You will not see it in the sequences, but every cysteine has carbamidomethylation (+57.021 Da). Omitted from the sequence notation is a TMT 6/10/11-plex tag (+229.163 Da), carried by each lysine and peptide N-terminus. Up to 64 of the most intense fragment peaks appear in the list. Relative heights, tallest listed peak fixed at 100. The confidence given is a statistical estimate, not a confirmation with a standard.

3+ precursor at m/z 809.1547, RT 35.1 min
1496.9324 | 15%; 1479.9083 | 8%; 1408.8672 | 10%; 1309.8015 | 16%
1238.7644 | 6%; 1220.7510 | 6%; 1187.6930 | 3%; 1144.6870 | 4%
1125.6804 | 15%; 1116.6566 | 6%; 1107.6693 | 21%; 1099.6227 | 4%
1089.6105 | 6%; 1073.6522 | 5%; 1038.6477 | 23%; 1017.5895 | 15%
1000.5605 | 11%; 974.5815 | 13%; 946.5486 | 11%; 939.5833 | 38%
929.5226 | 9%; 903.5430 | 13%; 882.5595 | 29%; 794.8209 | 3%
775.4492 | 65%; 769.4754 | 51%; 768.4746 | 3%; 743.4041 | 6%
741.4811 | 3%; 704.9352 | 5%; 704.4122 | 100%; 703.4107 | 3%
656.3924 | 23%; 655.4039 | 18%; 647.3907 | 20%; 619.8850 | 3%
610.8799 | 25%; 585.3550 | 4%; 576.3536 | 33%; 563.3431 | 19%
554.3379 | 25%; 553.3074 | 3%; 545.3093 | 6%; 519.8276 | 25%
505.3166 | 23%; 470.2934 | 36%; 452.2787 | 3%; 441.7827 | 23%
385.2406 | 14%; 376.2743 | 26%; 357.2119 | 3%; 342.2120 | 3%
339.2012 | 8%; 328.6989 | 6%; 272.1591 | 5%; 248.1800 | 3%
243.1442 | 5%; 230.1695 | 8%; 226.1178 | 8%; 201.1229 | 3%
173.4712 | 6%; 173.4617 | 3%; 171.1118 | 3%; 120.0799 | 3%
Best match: none found
Observed mass: 2424.442 Da

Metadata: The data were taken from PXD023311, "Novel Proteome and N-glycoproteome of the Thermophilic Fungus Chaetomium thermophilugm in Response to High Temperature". The biological source of the sample is Thermochaetoides thermophila. The sample: strain: CGMCC 3.17990; material: mycelium; medium: CCM medium; time: 3 days growth; temperature: 30, 50 and 55 °C mixed in one TMT set; fraction: 8. The enzyme used for digestion was trypsin. Spectra were recorded on Q Exactive Plus using HCD fragmentation.